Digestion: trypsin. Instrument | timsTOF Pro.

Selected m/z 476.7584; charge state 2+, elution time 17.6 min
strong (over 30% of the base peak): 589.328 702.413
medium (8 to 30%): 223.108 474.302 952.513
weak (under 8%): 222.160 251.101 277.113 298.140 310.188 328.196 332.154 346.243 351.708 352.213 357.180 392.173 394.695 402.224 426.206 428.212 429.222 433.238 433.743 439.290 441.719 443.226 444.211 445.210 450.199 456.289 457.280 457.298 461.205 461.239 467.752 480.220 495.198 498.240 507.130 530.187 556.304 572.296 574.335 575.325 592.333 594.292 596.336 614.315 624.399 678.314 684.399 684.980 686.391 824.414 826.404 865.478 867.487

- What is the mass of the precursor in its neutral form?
  Subtract 1.00728 from the m/z and multiply the result by 2: 951.502 Da.

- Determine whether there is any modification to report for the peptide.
  Nope.

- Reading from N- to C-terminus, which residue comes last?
  Lysine (K)

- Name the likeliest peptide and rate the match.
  {"SYIDQAKK": "confident"}

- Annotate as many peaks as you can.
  {"346.24": "y3+", "474.30": "y4+", "589.33": "y5+", "702.41": "y6+", "351.71": "y6++", "865.48": "y7+", "433.24": "y7++", "251.10": "b2+", "678.31": "b6+", "456.29": "y4-H2O+", "457.28": "y4-NH3+", "572.30": "y5-NH3+", "684.40": "y6-H2O+", "461.21": "b4-H2O+", "394.70": "b7-H2O++", "223.11": "a2+", "467.75": "precursor-H2O++", "952.51": "precursor+", "328.20": "int. QAK", "428.21": "int. IDQA", "443.23": "int. DQAK"}